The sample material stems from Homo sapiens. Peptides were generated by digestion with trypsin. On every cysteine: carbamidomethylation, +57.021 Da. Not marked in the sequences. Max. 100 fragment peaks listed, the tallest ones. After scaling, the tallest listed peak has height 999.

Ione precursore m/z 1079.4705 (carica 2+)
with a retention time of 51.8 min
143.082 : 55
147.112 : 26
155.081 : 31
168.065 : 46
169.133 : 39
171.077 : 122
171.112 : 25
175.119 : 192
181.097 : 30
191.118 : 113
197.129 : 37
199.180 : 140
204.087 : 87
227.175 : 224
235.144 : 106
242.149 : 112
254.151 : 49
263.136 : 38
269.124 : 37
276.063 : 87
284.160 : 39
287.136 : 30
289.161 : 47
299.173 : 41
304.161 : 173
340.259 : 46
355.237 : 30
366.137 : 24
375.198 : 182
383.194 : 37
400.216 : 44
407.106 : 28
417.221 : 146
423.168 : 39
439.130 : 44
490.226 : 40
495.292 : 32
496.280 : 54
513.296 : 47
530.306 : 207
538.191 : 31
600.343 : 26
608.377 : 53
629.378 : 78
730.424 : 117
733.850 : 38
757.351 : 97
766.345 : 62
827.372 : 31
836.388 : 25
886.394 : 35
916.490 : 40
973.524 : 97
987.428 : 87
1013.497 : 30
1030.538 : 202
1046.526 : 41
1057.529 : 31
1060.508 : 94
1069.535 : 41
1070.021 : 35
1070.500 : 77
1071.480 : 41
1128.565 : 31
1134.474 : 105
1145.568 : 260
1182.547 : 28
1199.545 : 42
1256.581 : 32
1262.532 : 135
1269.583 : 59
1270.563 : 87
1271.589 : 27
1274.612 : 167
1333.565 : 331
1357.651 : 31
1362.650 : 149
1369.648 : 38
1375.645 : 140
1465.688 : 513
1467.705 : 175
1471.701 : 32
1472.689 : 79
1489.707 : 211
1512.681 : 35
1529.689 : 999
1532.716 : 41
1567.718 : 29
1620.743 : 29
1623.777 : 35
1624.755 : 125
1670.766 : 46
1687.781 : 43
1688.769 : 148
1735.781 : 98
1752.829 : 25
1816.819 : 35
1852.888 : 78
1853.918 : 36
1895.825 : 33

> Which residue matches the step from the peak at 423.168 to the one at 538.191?
The two peaks differ by 115.023; this matches aspartate (D), residue mass 115.027.

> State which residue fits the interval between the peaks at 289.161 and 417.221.
They sit 128.060 apart, and that matches glutamine (Q) (residue mass 128.059).

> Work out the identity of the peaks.
175.119 = y1, 289.161 = y2, 417.221 = y3, 530.306 = y4, 629.378 = y5, 730.424 = y6, 916.490 = y7, 973.524 = y8, 1030.538 = y9, 1145.568 = y10, 1274.612 = y11, 1375.645 = y12, 1489.707 = y13, 1620.743 = y14, 1735.781 = y15, 1895.825 = y16, 263.136 = b2, 423.168 = b3, 538.191 = b4, 1013.497 = y9-NH3, 1128.565 = y10-NH3, 1256.581 = y11-H2O, 1357.651 = y12-H2O, 1471.701 = y13-H2O, 1472.689 = y13-NH3, 235.144 = a2, 407.106 = internal CDM, 439.130 = internal YCD

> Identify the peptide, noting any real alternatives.
VYCDMNTEN(deam)GGWTVIQNR [99%]

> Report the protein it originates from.
Fibrinogen beta chain (FGB, P02675), residues 268 to 285.